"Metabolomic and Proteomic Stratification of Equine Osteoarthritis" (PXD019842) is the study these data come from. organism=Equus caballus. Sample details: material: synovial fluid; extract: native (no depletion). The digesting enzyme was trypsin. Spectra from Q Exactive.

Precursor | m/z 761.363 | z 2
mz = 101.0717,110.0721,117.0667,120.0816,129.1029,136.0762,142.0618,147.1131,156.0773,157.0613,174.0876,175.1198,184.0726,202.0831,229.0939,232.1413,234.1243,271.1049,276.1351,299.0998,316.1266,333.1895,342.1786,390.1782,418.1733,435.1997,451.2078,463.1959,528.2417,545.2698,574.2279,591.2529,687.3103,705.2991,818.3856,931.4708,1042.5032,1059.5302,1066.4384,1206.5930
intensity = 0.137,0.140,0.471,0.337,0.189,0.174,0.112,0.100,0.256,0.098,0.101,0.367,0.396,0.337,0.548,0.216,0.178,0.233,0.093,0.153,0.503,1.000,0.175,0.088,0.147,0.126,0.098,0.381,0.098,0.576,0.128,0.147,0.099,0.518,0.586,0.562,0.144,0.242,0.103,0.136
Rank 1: [Carbamidomethyl]-SGNFQLLC[Carbamidomethyl]PDGTR
Confidence: favoured
Measured neutral mass: 1520.711 Da
Peak identities: 175.1198 is y1; 333.1895 is y3; 545.2698 is y5; 705.2991 is y6; 818.3856 is y7; 931.4708 is y8; 1059.5302 is y9; 1206.5930 is y10; 202.0831 is b2; 316.1266 is b3; 463.1959 is b4; 591.2529 is b5; 528.2417 is y5-NH3; 1042.5032 is y9-NH3; 184.0726 is b2-H2O; 299.0998 is b3-NH3; 574.2279 is b5-NH3; 687.3103 is b6-NH3; 117.0667 is a1; 174.0876 is a2; 435.1997 is a4; 276.1351 is internal FQ; 390.1782 is internal NFQ; 101.0717 is immonium Q; 120.0816 is immonium F